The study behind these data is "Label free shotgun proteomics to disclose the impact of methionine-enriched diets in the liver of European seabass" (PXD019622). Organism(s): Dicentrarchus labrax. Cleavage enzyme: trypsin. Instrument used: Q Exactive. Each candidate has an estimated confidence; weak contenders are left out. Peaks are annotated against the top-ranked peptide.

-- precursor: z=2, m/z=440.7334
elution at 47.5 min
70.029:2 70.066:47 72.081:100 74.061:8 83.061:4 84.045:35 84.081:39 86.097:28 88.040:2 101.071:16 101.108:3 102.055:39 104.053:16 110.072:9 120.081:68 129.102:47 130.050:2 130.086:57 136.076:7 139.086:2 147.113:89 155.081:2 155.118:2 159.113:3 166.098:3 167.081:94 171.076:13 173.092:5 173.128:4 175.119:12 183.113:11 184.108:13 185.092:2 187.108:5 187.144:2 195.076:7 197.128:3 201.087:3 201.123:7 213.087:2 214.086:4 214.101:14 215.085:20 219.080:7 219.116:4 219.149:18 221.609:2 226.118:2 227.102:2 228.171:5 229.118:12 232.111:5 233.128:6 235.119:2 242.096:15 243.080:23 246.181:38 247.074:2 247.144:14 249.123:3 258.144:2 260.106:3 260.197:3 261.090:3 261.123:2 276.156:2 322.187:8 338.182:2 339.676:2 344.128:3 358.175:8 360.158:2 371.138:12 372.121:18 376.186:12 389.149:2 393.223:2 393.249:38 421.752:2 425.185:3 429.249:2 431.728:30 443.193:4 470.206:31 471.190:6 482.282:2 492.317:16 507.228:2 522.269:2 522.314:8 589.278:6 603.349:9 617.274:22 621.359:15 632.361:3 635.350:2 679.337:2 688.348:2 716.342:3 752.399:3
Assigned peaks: 72.081 (immonium V) | 147.113 (y1) | 120.081 (immonium F) | 130.086 (y1-NH3) | 129.102 (y1-H2O) | 84.081 (immonium K-NH3) | 102.055 (immonium E) | 393.249 (y3) | 246.181 (y2) | 84.045 (immonium E-H2O) | 470.206 (b4-H2O) | 431.728 (precursor-H2O^2) | 243.080 (b2-NH3) | 617.274 (b5-H2O) | 372.121 (b3-NH3) | 219.149 (internal VF-CO) | 492.317 (y4) | 101.071 (a1) | 104.053 (immonium M) | 621.359 (y5) | 242.096 (b2-H2O) | 247.144 (internal VF) | 371.138 (b3-H2O) | 229.118 (internal EV) | 376.186 (internal EVF) | 603.349 (y5-H2O) | 358.175 (internal EVF-H2O) | 201.123 (internal EV-CO) | 471.190 (b4-NH3) | 232.111 (a2) | 228.171 (y2-H2O) | 260.106 (b2) | 261.090 (internal ME) | 716.342 (b6-H2O) | 752.399 (y6) | 101.108 (immonium K) | 360.158 (internal MEV) | 389.149 (b3) | 507.228 (internal MEVF)
Best match: QMEVFVK
Match confidence: firm, 99%
PTMs: none; Calculated monoisotopic mass: 879.4524 Da; Matched intensity: 67%; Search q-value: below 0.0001; Precursor neutral mass: 879.452 Da